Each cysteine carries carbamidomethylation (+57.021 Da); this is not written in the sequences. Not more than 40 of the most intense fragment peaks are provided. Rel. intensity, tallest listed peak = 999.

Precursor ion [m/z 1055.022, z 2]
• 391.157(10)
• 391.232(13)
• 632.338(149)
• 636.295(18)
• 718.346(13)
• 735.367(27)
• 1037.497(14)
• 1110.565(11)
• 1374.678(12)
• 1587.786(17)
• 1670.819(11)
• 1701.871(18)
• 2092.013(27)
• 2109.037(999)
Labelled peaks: 391.232 y3 +PFK, 632.338 y6 +PGS, 1110.565 y11, 1374.678 y13 +TY, 1587.786 y15 +NV, 636.295 b6, 735.367 b7 +V, 391.157 b4-18, 718.346 b7-17, 2109.037 p
Top candidate: GTYSLNVTYGGHQVPGSPFK
Confidence: strong
Modified residues: none | Molecular formula: C96H141N25O29 | Calculated monoisotopic mass: 2108.0327 Da | Intensity explained: 95% | Backbone bonds with an ion: 6 of 19 | Order not fixed by the main ion series: G1-L5, T8-Y9, G10-V14, P15-S17, P18-K20

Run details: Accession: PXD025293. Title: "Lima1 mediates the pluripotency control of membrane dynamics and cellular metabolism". The material is from Mus musculus. Peptides were generated by digestion with trypsin. Note that the instrument was timsTOF Pro. Processing: isotope clusters collapsed and converted to charge 1; other peaks left as measured.